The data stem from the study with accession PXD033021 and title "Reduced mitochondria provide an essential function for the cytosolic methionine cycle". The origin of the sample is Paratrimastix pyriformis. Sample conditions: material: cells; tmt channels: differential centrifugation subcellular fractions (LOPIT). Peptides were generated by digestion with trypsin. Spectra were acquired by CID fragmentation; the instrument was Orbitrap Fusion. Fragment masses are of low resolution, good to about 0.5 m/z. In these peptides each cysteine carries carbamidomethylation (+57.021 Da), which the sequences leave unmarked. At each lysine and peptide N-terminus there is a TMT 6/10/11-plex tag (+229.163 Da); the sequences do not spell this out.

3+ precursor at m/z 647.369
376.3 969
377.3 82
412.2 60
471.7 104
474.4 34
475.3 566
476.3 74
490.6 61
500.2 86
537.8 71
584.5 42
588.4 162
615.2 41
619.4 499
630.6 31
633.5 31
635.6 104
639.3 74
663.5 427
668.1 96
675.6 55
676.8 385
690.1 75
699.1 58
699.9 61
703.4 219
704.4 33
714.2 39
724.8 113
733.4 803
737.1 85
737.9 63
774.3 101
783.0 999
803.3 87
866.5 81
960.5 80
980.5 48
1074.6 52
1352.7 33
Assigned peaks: 376.3: y1 | 377.3: y1 M+1 | 471.7: b7-H2O 2+ | 475.3: y2 | 476.3: y2 M+1 | 500.2: b3 | 537.8: b8 2+ | 588.4: y3 | 619.4: b9 2+ | 639.3: y9 2+ | 663.5: b4 | 676.8: b10 2+ | 703.4: y4 | 704.4: y4 M+1 | 724.8: b11-H2O 2+ or b11-NH3 2+ | 733.4: b11 2+ | 783.0: b12 2+ | 866.5: y5 | 960.5: b7 | 980.5: y6 | 1074.6: b8 | 1352.7: b10
Best match: AAQYPSLNYDLVK
Reliability: 99%
Other possibilities: none in contention
PTMs: only the fixed ones | Matched intensity: 84% | Cleavages seen: 8 of 12 | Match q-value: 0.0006